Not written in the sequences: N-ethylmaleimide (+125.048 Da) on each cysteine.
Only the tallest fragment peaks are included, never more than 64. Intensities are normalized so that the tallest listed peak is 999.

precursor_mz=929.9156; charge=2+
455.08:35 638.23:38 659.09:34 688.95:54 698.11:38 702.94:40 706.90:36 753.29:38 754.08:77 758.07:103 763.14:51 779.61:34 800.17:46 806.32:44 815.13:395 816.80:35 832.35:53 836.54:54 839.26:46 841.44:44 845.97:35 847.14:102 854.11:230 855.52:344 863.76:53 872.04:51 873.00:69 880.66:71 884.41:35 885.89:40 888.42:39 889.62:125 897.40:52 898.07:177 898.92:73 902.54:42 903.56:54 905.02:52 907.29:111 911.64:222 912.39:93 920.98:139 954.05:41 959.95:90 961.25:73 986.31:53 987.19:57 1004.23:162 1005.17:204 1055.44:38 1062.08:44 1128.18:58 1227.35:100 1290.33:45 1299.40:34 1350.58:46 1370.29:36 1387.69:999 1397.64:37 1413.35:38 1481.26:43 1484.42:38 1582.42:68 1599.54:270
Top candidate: NDNKPCTEEAWADLK - 99%
Monoisotopic mass: 1857.8203 Da | Precursor error: -2.0 ppm | Explained intensity: 44% | Bonds covered: 11 of 14 | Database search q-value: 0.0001 | Neutral mass: 1857.817 Da | Order not shown by the fragments: C6-T7, E9-A10, L14-K15
Matched peaks: 1387.69 y11 | 815.13 y13^2+ | 1599.54 b13 | 898.07 b7 | 920.98 p-18^2+ | 758.07 y12^2+ | 1227.35 b10 | 961.25 y8 | 898.92 b7 13C | 873.00 y14^2+ | 1582.42 b13-17 | 832.35 y7 | 1290.33 y10 | 1484.42 b12 | 1413.35 b11 | 455.08 b4-17

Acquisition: The digesting enzyme was trypsin. The instrument in this experiment was Orbitrap Fusion Lumos; ions were fragmented by CID. Expect fragment mass errors of up to 0.5 m/z.